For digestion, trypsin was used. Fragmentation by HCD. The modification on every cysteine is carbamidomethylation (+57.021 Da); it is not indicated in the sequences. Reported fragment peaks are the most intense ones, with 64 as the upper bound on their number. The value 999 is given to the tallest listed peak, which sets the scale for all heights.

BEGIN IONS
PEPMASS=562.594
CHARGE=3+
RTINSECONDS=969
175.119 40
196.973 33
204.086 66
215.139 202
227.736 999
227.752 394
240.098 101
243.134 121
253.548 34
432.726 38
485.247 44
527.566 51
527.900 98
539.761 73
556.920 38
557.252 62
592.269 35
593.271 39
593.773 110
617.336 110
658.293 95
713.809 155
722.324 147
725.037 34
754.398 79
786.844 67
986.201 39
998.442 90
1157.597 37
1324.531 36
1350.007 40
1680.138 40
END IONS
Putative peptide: LEQECGSQHSVQQR [very high]
PTMs: only the fixed ones
Formula: C66H108N24O26S
Measured neutral mass: 1684.760 Da
Order not shown by the fragments: C5-G6, S7-Q8, S10-Q13
Peaks accounted for:
- 175.119: y1
- 215.139: a2
- 243.134: b2
- 432.726: y7-H2O 2+
- 485.247: y8 2+
- 556.920: precursor-NH3 3+
- 557.252: precursor-NH3 3+ M+1
- 593.773: y10 2+
- 617.336: y5
- 658.293: y11 2+
- 713.809: y12-NH3 2+
- 722.324: y12 2+
- 754.398: y6
- 786.844: y13 2+